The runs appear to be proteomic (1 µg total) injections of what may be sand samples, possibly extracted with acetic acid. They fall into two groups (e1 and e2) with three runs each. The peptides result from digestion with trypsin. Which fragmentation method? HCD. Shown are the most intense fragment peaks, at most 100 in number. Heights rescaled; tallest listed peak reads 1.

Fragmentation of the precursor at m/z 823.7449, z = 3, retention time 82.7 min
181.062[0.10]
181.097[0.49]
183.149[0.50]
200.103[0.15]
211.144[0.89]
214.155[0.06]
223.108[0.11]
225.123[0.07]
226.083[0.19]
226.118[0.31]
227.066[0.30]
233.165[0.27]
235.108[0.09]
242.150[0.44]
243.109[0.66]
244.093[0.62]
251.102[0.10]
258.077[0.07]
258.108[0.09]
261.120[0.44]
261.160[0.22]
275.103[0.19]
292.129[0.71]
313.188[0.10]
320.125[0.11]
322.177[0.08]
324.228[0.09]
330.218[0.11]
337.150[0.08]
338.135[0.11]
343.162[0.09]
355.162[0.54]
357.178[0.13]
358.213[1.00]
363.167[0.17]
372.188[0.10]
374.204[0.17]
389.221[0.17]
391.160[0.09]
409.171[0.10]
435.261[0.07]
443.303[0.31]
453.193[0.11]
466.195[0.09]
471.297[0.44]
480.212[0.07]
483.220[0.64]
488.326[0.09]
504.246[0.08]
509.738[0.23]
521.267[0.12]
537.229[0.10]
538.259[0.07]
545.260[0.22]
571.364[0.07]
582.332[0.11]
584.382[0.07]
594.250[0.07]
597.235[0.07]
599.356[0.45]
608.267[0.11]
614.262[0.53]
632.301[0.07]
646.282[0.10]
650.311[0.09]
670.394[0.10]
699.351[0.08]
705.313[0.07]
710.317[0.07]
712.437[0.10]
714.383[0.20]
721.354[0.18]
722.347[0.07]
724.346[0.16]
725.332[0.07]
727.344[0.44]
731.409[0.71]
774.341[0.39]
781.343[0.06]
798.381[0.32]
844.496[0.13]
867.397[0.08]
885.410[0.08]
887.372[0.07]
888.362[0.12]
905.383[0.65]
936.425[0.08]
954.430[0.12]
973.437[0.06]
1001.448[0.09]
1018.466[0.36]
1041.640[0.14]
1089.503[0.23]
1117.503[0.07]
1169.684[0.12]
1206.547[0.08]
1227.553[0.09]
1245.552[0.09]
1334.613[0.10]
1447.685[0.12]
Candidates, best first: {"YQPQEQMIASSYAQLPLFLQN": 0.99}
Formula: C112H169N27O34S
Theoretical neutral mass: 2468.2046 Da
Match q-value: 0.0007
Peptide ends: one end was not made by the enzyme
Annotated peaks: 243.109 is y2-H2O, 244.093 is y2-NH3, 261.120 is y2, 275.103 is b2-NH3, 292.129 is b2, 313.188 is AQL internal, 320.125 is SSY-H2O internal, 324.228 is LPL internal, 337.150 is PQE-H2O internal, 338.135 is SSY internal, 355.162 is PQE internal, 357.178 is y3-NH3, 358.213 is PLF internal, 363.167 is YAQ internal, 374.204 is y3, 389.221 is FLQ internal, 409.171 is ASSY internal, 471.297 is LPLF internal, 483.220 is QPQE internal, 504.246 is y4-NH3, 521.267 is y4, 599.356 is PLFLQ internal, 614.262 is PQEQM internal, 646.282 is b5, 714.383 is y6-NH3, 727.344 is PQEQMI internal, 731.409 is y6, 774.341 is b6, 844.496 is y7, 887.372 is b7-H2O, 888.362 is b7-NH3, 905.383 is b7, 1001.448 is b8-NH3, 1018.466 is b8, 1089.503 is b9, 1245.552 is b11-H2O